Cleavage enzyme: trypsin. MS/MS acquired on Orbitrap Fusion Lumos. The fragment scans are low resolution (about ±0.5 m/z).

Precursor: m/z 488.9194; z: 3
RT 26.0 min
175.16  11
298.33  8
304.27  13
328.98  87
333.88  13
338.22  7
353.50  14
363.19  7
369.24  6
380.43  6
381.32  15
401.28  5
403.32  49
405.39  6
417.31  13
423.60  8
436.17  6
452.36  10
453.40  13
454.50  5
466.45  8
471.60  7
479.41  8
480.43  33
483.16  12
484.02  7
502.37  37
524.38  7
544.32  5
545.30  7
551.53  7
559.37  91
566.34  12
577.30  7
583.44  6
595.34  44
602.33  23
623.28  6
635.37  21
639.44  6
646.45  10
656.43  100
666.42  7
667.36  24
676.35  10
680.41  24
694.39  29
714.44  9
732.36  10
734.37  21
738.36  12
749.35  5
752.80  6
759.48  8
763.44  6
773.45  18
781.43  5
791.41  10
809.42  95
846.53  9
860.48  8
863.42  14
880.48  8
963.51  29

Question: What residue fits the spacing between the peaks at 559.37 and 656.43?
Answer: The spacing of 97.06 matches proline (P), whose residue mass is 97.05.

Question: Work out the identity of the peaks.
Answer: 175.16 is y1 | 304.27 is y2 | 403.32 is y3 | 502.37 is y4 | 559.37 is y5 | 656.43 is y6 | 328.98 is y6^2 | 381.32 is b4 | 480.43 is b5 | 595.34 is b6 | 298.33 is b6^2 | 694.39 is b7 | 809.42 is b8 | 405.39 is b8^2 | 963.51 is b10 | 639.44 is y6-NH3 | 602.33 is y11-H2O^2 | 363.19 is b4-H2O | 577.30 is b6-H2O | 676.35 is b7-H2O | 791.41 is b8-H2O | 452.36 is a5 | 483.16 is p-H2O^3

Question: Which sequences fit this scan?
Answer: AATHVDVDPGVVER
Assignment confidence: 99%

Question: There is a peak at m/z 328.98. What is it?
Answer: The ion y6^2 accounts for m/z 328.98: the last 6 residues (PGVVER), charge 2+.

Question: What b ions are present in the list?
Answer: b4, b5, b6, b7, b8 and b10.

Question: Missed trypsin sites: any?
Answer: None.

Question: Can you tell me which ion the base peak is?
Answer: At m/z 656.43: y6, corresponding to the last 6 residues (PGVVER), charge 1+.